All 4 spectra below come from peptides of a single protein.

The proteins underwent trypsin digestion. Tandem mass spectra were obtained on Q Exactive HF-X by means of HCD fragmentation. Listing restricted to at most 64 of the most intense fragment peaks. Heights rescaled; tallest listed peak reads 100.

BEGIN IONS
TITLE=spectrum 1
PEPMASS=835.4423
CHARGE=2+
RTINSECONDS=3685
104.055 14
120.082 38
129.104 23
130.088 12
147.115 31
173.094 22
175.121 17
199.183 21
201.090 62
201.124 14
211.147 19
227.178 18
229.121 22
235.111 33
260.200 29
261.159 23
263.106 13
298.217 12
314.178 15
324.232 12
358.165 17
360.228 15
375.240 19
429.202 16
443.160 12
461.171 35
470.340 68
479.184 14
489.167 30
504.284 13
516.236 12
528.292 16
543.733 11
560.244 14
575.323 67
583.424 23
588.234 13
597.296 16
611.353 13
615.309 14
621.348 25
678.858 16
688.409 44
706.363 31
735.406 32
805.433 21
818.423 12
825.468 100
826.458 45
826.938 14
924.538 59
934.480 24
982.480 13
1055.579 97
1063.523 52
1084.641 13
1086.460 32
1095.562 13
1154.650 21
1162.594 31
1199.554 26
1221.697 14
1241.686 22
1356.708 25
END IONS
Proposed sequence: AELDSVMVHLAESLR
Estimated confidence: 99%
Peak annotations: {"M immonium": 104.055, "a2": 173.094, "y1": 175.121, "b2": 201.090, "internal SL": 201.124, "internal LD": 229.121, "b3": 314.178, "internal ELD": 358.165, "y3": 375.240, "b4": 429.202, "y4": 504.284, "b5": 516.236, "y9(2+)": 528.292, "y5": 575.323, "b6-H2O": 597.296, "b6": 615.309, "y11(2+)": 621.348, "y12(2+)": 678.858, "y6": 688.409, "y13(2+)": 735.406, "y7": 825.468, "precursor-NH3(2+)": 826.938, "y8": 924.538, "b9": 982.480, "y9": 1055.579, "b10": 1095.562, "y10": 1154.650, "y11": 1241.686, "y12": 1356.708}
Another precursor seems to contribute: EDNFVEEVMSQVNK [z=2] - y1 147.115, y2 261.159, y3 360.228, y6 706.363, y7 805.433, y8 934.480, y9 1063.523, y10 1162.594

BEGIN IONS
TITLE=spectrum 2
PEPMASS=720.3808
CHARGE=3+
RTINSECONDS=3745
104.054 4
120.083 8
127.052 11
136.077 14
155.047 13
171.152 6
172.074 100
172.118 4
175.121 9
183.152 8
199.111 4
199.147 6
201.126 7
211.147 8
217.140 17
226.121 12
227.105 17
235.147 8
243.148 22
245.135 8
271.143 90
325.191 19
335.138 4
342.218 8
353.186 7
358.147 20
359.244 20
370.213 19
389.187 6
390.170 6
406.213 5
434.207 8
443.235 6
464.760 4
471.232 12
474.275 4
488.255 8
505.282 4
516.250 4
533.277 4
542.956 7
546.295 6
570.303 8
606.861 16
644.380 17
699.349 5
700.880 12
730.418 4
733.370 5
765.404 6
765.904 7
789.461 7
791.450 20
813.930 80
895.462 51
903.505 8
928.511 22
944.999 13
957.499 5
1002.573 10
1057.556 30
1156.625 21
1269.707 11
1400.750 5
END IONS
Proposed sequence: GNVVYPEMLVEHFGLDALR
Estimated confidence: 99%
Peak annotations: {"M immonium": 104.054, "F immonium": 120.083, "Y immonium": 136.077, "b2-NH3": 155.047, "internal VV-CO": 171.152, "b2": 172.074, "y1": 175.121, "internal PE-CO": 199.111, "internal VV": 199.147, "internal ML-CO": 217.140, "internal PE": 227.105, "a3": 243.148, "internal ML": 245.135, "b3": 271.143, "y3-NH3": 342.218, "b4-NH3": 353.186, "internal PEM": 358.147, "y3": 359.244, "b4": 370.213, "internal YPE": 390.170, "y8(2+)": 464.760, "internal PEML": 471.232, "y4": 474.275, "a5": 505.282, "b5-NH3": 516.250, "b5": 533.277, "y10-NH3(2+)": 570.303, "y6": 644.380, "internal PEMLVE": 699.349, "y12(2+)": 700.880, "y13(2+)": 765.404, "y13(2+)+i": 765.904, "y7": 791.450, "y14(2+)": 813.930, "y15(2+)": 895.462, "y8": 928.511, "y16(2+)": 944.999, "y9": 1057.556, "y10": 1156.625, "y11": 1269.707, "y12": 1400.750}

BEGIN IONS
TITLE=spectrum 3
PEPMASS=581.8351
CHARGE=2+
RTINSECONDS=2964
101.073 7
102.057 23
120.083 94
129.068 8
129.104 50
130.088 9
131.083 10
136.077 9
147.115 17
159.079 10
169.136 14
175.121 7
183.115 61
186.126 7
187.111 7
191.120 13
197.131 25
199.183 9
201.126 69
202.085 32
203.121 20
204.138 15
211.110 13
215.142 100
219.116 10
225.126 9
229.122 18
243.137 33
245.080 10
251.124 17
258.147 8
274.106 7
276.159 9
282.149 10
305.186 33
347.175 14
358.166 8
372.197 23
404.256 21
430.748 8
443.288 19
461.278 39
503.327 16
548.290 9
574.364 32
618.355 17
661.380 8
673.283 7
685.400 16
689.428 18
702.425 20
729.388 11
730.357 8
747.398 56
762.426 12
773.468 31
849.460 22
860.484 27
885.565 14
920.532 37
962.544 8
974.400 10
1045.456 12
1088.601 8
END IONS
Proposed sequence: EIFAQLGVTGK
Estimated confidence: 99%
Peak annotations: {"Q immonium": 101.073, "a1": 102.057, "F immonium": 120.083, "y1-H2O": 129.104, "y1-NH3": 130.088, "y1": 147.115, "y2-H2O": 186.126, "y2-NH3": 187.111, "y2": 204.138, "a2": 215.142, "b2-H2O": 225.126, "b2": 243.137, "internal GVT": 258.147, "y3": 305.186, "internal FAQ": 347.175, "b3-H2O": 372.197, "y4": 404.256, "y5": 461.278, "y6": 574.364, "y7-NH3": 685.400, "y7": 702.425, "y8": 773.468, "y9": 920.532}
Another precursor seems to contribute: SNLSTLMLER [z=2] - y1 175.121, b2 202.085, y4 548.290, y5 661.380, y6 762.426, y7 849.460, y8 962.544

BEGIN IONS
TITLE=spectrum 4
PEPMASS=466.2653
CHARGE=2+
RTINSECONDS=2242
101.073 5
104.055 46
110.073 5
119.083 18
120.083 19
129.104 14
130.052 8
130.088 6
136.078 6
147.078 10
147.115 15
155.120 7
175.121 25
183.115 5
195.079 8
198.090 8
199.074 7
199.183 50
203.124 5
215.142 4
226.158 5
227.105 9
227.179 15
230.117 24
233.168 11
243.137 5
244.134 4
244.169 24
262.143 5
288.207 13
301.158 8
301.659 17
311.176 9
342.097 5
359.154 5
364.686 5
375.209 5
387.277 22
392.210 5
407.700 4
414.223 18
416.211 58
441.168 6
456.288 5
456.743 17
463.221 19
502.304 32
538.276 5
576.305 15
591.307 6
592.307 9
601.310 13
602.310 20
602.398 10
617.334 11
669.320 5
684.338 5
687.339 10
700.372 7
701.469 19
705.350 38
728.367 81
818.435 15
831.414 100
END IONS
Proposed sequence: LLEISNDK
Estimated confidence: 99%
Peak annotations: {"y1-H2O": 129.104, "y1-NH3": 130.088, "y1": 147.115, "a2": 199.183, "b2": 227.179, "y2-H2O": 244.134, "y2": 262.143, "y4": 463.221, "y5": 576.305, "y6-H2O": 687.339, "y6": 705.350, "y7": 818.435}

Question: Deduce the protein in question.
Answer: Methionine--tRNA ligase (metG, A0AAW9JS14, Carnobacterium maltaromaticum).

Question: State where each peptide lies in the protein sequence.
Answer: LLEISNDK (86-93), GNVVYPEMLVEHFGLDALR (315-333), AELDSVMVHLAESLR (452-466), EIFAQLGVTGK (482-492).

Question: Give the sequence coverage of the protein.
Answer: 53 of 671 residues (8%).